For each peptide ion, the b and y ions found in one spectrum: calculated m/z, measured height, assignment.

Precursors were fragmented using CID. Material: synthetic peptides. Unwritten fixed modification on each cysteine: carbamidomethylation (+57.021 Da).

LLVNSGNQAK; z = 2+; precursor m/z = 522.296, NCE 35
218.150   57 = y2;
227.175   623 = b2;
326.244   226 = b3;
346.208   19 = y3;
359.678   19 = y7 2+;
409.212   623 = y8 2+;
440.287   208 = b4;
460.251   57 = y4;
465.754   226 = y9 2+;
517.273   170 = y5;
584.340   38 = b6;
604.305   509 = y6;
718.348   868 = y7;
817.416   1000 = y8;
826.442   57 = b8;
897.479   113 = b9;
930.500   38 = y9

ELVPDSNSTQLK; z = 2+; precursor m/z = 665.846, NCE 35
243.134   120 = b2;
342.202   140 = b3;
495.249   840 = y9 2+;
544.783   160 = y10 2+;
576.335   10 = y5;
690.378   10 = y6;
777.410   30 = y7;
892.437   20 = y8;
989.490   1000 = y9;
1088.558   40 = y10

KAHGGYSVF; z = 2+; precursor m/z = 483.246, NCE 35
166.086   170 = y1;
200.139   20 = b2;
265.155   50 = y2;
307.656   10 = b6 2+;
337.198   60 = b3;
351.172   50 = b7 2+;
352.187   10 = y3;
394.220   10 = b4;
400.706   1000 = b8 2+;
451.241   30 = b5;
614.305   60 = b6;
629.293   20 = y6;
701.337   100 = b7;
766.352   40 = y7;
800.405   410 = b8

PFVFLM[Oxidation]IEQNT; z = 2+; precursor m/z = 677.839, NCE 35
245.128   59 = b2;
344.197   176 = b3;
362.167   88 = y3;
491.265   412 = b4;
604.294   1000 = y5;
751.329   941 = y6;
864.413   970 = y7;
993.511   265 = b8;
1011.482   206 = y8;
1121.570   206 = b9;
1235.613   29 = b10

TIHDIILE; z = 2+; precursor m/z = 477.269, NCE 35
148.060   280 = y1;
215.139   20 = b2;
261.145   530 = y2;
352.198   10 = b3;
370.203   20 = y6 2+;
374.229   30 = y3;
403.742   190 = b7 2+;
467.225   80 = b4;
580.309   100 = b5;
693.393   730 = b6;
739.398   20 = y6;
806.477   1000 = b7